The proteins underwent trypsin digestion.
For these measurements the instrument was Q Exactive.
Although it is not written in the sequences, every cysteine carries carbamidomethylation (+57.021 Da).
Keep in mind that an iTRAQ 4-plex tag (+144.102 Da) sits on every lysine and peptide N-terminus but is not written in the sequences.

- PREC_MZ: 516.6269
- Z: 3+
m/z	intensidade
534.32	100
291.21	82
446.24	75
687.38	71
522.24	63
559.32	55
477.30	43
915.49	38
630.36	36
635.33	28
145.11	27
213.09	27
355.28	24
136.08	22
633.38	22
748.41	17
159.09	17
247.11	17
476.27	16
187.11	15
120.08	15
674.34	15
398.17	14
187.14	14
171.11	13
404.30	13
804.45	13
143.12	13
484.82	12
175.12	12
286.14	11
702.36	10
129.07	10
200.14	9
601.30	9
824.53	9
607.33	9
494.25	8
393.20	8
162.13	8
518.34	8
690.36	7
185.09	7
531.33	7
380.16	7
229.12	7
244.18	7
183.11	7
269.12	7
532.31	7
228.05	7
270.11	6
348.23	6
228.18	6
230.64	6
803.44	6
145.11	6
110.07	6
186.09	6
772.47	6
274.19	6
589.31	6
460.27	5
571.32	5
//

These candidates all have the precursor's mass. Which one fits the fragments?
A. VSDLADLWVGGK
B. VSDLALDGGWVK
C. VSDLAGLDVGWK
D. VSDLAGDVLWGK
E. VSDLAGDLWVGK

VSDLAGLDVGWK, option C. Tally of matched b and y ions: 6 for A, 7 for B, 11 for C, 8 for D and 9 for E.

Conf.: 0.99
Annotated peaks: 129.07 [int. AG] | 143.12 [int. GL-CO] | 145.11 [intact tag] | 159.09 [W immonium] | 171.11 [int. GL] | 229.12 [int. DL] | 230.64 [y2-NH3++] | 244.18 [b1] | 274.19 [y1-NH3] | 286.14 [int. GLD] | 291.21 [y1] | 446.24 [b3] | 460.27 [y2-NH3] | 477.30 [y2] | 531.33 [a4] | 534.32 [y3] | 559.32 [b4] | 630.36 [b5] | 633.38 [y4] | 687.38 [b6] | 748.41 [y5] | 915.49 [b8]